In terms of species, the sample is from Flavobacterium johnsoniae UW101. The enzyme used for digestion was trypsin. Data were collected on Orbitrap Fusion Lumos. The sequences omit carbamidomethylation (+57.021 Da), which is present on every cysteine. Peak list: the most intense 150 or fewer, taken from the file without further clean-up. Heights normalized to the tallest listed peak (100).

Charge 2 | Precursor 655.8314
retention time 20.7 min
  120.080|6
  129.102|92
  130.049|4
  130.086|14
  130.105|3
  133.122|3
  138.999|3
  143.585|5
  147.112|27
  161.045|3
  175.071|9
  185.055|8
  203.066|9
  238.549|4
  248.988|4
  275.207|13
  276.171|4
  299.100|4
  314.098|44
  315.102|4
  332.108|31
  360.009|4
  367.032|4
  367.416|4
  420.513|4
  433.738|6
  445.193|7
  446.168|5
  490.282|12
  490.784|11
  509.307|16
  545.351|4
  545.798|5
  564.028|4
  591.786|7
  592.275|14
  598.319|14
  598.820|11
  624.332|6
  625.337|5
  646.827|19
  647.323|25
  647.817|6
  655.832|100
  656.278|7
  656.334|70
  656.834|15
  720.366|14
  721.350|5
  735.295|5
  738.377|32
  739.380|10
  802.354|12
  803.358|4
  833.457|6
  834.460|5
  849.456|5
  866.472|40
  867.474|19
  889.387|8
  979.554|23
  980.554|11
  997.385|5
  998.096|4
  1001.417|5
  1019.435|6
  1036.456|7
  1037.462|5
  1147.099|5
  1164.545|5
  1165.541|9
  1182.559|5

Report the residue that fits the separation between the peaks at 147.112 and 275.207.
Observed difference: 128.095. Matching residue: lysine (K). Residue mass: 128.095.

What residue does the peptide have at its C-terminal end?
Lysine, written K.

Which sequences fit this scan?
DSELKNDSFKK, probability 99%

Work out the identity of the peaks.
y1 at 147.112, y2 at 275.207, y4 at 509.307, y5 at 624.332, y6 at 738.377, y7 at 866.472, y7++ at 433.738, y8 at 979.554, y8++ at 490.282, y10++ at 598.319, b2 at 203.066, b3 at 332.108, b4 at 445.193, b7 at 802.354, b8 at 889.387, b9 at 1036.456, b10 at 1164.545, y1-H2O at 129.102, y1-NH3 at 130.086, y6-H2O at 720.366, y6-NH3 at 721.350, y9-H2O++ at 545.798, b2-H2O at 185.055, b3-H2O at 314.098, b9-NH3 at 1019.435, a2 at 175.071, p-H2O++ at 646.827, p-NH3++ at 647.323, p++ at 655.832, internal FK at 276.171, Imm-F at 120.080, y1-H2O M+1 at 130.105, b3-H2O M+1 at 315.102, y8++ M+1 at 490.784, y10++ M+1 at 598.820, y5 M+1 at 625.337, p++ M+1 at 656.334, p++ M+2 at 656.834, y6 M+1 at 739.380, b7 M+1 at 803.358, y7 M+1 at 867.474, y8 M+1 at 980.554, b9 M+1 at 1037.462

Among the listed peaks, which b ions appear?
b2, b3, b4, b7, b8, b9 and b10.

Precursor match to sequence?
Error in ppm: -2.4 (calculated m/z 655.8330).

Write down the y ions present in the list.
y1, y2, y4, y5, y6, y7, y8 and y10.

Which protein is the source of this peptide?
HEAT repeat domain-containing protein (Fjoh_3922, A5FCY7), residues 118 to 128.